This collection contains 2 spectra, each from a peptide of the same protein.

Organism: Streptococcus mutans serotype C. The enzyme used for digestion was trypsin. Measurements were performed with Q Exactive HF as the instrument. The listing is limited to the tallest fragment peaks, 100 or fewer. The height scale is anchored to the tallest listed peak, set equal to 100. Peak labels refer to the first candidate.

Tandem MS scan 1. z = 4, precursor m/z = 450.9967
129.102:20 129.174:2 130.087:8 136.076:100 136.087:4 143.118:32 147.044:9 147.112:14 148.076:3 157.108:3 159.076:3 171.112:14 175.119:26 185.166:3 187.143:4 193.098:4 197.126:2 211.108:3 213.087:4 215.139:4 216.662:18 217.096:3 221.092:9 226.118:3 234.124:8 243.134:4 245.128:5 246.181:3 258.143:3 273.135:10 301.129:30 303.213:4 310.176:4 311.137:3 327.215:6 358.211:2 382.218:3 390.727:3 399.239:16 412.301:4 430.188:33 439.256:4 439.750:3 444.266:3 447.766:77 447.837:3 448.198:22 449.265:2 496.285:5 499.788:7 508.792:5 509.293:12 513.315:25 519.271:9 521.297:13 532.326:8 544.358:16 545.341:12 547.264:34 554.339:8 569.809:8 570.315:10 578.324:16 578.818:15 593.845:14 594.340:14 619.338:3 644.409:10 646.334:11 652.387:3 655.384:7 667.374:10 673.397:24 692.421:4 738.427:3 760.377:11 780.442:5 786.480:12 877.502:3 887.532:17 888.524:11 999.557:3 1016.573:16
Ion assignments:
y1 +R	175.119
y5	513.315
y7^2+ +QR	399.239
y8^2+ +P	447.766
y9^2+ +F	521.297
y10^2+ +N	578.324
b2 +HY	301.129
b3 +F	448.198
b4 +V	547.264
b5 +V	646.334
b6 +N	760.377
y1-H2O	157.108
y5-NH3	496.285
y6-NH3	652.387
y7-NH3	780.442
y7-NH3^2+	390.727
y8-NH3	877.502
y8-NH3^2+	439.256
y10-NH3^2+	569.809
y11-NH3^2+	619.338
b3-H2O	430.188
a2	273.135
a4	519.271
PQ internal	226.118
FP internal	245.128
YF internal	311.137
PQR internal	382.218
imm Y	136.076
y10-NH3^2+ 13C	570.315
Proposed sequence: HYFVVNFPQRPGALR
Certainty: very high

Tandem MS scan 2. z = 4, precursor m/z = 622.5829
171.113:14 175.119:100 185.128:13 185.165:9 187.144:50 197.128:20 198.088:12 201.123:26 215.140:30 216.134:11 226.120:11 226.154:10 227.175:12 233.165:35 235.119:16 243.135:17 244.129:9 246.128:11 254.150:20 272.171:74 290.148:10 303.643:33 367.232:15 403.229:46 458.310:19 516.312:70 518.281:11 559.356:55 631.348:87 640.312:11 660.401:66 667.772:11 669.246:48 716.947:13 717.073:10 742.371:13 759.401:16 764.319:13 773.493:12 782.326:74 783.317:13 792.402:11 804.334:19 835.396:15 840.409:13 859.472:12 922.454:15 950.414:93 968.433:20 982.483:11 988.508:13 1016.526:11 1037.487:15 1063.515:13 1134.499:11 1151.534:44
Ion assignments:
y1 +R	175.119
y2 +D	290.148
y3 +I	403.229
y4 +L	516.312
y5 +D	631.348
y6 +Q	759.401
y7 +Y	922.454
y8 +D	1037.487
y9 +N	1151.534
y10^2+ +K	640.312
y14^2+	840.409
y6-NH3	742.371
y9-NH3	1134.499
b3-H2O	198.088
GPV internal	254.150
GPVL internal	367.232
Proposed sequence: GTGPVLIGITLADKNDYQDLIDR
Certainty: very high

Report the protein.
L-threonine dehydratase (ilvA, A0AAX1K1M0).

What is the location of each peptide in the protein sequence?
HYFVVNFPQRPGALR (333-347), GTGPVLIGITLADKNDYQDLIDR (372-394).

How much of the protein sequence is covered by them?
Coverage by residue: 38 of 416 (9%).